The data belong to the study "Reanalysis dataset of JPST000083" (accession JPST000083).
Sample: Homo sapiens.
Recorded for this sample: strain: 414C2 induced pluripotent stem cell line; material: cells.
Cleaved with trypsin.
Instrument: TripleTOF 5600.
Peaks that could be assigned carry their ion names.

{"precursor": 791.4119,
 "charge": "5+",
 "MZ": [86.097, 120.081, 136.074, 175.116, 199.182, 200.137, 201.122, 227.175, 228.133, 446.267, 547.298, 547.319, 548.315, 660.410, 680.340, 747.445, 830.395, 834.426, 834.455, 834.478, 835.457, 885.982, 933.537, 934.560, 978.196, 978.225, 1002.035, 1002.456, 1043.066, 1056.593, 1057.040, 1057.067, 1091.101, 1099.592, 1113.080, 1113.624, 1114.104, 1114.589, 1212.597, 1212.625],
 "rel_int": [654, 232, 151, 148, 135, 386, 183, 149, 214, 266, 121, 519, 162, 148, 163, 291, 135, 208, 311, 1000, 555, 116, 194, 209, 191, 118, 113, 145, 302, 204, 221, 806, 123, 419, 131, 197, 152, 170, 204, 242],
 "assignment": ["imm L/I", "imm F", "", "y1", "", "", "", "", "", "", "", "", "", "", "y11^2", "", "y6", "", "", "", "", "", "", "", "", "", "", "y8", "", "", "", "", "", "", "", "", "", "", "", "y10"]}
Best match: FVDVLGLEEESLGSVPAPAC(+57.02)ALLLLFPLTAQHENFR [uncertain, 60%]